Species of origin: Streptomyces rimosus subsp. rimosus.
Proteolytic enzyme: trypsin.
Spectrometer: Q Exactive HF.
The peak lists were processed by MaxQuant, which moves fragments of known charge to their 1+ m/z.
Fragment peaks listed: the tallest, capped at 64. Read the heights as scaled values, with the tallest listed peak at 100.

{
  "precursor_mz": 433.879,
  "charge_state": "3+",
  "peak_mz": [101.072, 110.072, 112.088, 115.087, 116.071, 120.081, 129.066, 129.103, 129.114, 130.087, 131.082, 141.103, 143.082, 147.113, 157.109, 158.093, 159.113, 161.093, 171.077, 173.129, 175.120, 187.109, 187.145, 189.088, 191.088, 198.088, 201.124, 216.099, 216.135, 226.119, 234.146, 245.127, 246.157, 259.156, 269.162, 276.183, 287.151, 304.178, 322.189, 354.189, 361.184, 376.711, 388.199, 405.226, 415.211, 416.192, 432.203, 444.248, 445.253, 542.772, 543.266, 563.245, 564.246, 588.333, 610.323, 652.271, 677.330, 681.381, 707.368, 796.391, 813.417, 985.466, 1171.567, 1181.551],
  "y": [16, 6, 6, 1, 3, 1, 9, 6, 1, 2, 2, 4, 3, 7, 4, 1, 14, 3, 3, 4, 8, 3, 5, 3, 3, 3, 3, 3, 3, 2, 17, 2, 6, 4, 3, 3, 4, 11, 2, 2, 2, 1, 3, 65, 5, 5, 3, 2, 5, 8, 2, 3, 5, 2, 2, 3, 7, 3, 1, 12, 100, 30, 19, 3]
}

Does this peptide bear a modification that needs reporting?
Yes, it is modified: carbamidomethylation on C11.

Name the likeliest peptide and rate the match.
GASVGDPQRPC[Carbamidomethyl]R - confident

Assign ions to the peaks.
813.417: y6; 985.466: y8; 1171.567: y10; 101.072: a2; 159.113: int. SV-CO; 796.391: y6-NH3; 129.066: b2; 542.772: y9^2; 175.120: y1; 112.088: immonium R-NH3; 157.109: y1-H2O; 198.088: b3-H2O; 216.099: b3; 432.203: y3; 187.109: int. SV; 226.119: int. PQ; 129.114: immonium R; 158.093: y1-NH3